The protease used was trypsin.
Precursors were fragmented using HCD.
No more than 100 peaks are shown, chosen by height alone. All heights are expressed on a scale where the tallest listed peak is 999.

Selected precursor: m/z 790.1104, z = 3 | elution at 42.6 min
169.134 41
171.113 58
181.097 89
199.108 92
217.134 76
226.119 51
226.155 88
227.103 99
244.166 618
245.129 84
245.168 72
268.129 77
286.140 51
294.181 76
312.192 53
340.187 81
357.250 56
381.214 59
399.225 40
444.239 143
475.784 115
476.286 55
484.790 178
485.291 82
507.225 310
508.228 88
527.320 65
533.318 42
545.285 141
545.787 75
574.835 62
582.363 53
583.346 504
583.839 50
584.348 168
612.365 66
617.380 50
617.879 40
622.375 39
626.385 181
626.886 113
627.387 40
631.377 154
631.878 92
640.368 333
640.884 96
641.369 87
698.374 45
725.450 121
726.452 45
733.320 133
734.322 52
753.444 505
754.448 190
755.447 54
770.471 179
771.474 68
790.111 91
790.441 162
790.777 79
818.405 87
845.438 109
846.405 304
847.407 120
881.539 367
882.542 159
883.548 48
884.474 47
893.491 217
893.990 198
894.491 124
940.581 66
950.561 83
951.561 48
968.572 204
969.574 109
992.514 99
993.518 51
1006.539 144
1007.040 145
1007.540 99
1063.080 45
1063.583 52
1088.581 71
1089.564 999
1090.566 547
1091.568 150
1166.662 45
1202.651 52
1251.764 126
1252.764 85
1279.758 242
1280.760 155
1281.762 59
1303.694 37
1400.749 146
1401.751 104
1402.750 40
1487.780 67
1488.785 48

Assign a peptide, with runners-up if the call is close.
GRVMPVLKSPTIPFFDPQ(deam)IPK
Match confidence: near certain
Competing matches: n/a

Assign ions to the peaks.
  171.113 internal PT-CO
  181.097 internal PT-H2O
  199.108 internal PT
  217.134 internal PF-CO
  226.155 y2-H2O
  227.103 internal PQ(deam)
  244.166 y2
  245.129 internal PF
  245.168 y2 13C
  268.129 internal SPT-H2O
  286.140 internal SPT
  294.181 internal PTI-H2O
  312.192 internal PTI
  340.187 internal PQ(deam)I
  357.250 y3
  399.225 internal SPTI
  444.239 b4
  475.784 b9-H2O 2+
  476.286 b9-H2O 2+ 13C
  484.790 b9 2+
  485.291 b9 2+ 13C
  507.225 internal PFFD
  508.228 internal PFFD 13C
  533.318 b10 2+
  545.285 y9 2+
  545.787 y9 2+ 13C
  574.835 b11-H2O 2+
  583.346 y5
  583.839 b11 2+
  584.348 y5 13C
  631.377 b12-H2O 2+
  631.878 b12-H2O 2+ 13C
  698.374 y6
  725.450 a7
  726.452 a7 13C
  733.320 internal PFFDPQ(deam)
  734.322 internal PFFDPQ(deam) 13C
  753.444 b7
  754.448 b7 13C
  755.447 b7 13C2
  790.111 prec 3+
  790.441 prec 3+ 13C
  790.777 prec 3+ 13C2
  845.438 y7
  881.539 b8
  882.542 b8 13C
  883.548 b8 13C2
  893.491 b16 2+
  893.990 b16 2+ 13C
  894.491 b16 2+ 13C2
  940.581 a9
  950.561 b9-H2O
  951.561 b9-H2O 13C
  968.572 b9
  969.574 b9 13C
  992.514 y8
  993.518 y8 13C
  1006.539 b18 2+
  1007.040 b18 2+ 13C
  1007.540 b18 2+ 13C2
  1063.080 b19 2+
  1063.583 b19 2+ 13C
  1089.564 y9
  1090.566 y9 13C
  1091.568 y9 13C2
  1166.662 b11
  1202.651 y10
  1251.764 a12
  1252.764 a12 13C
  1279.758 b12
  1280.760 b12 13C
  1281.762 b12 13C2
  1303.694 y11
  1400.749 y12
  1401.751 y12 13C
  1402.750 y12 13C2
  1487.780 y13
  1488.785 y13 13C

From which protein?
Beta-casein (CSN2, P05814), residues 112 to 132.

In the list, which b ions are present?
b4, b7, b8, b9, b10, b11, b12, b16, b18 and b19.